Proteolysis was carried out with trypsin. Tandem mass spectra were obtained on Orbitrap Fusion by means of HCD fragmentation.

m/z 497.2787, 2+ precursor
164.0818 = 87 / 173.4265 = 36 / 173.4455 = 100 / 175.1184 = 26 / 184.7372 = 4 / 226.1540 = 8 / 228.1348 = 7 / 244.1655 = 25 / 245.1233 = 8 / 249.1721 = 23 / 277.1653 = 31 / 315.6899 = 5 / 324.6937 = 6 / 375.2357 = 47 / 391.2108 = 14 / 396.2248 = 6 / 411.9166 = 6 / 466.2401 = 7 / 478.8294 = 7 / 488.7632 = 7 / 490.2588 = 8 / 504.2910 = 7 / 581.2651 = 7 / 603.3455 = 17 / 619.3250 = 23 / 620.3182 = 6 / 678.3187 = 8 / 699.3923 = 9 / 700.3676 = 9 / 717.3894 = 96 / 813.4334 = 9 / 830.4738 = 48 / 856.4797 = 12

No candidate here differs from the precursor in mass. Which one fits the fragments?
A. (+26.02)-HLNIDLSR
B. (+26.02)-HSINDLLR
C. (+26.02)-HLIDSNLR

Answer: A

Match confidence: fairly high
Peak annotations:
b1 164.08
y1 175.12
internal-LN 228.13
y2-NH3 245.12
a2 249.17
b2 277.17
y3 375.24
b3 391.21
precursor-NH3^2+ 488.76
y4 490.26
b4 504.29
y5 603.35
b5 619.33
y6-NH3 700.37
y6 717.39
y7 830.47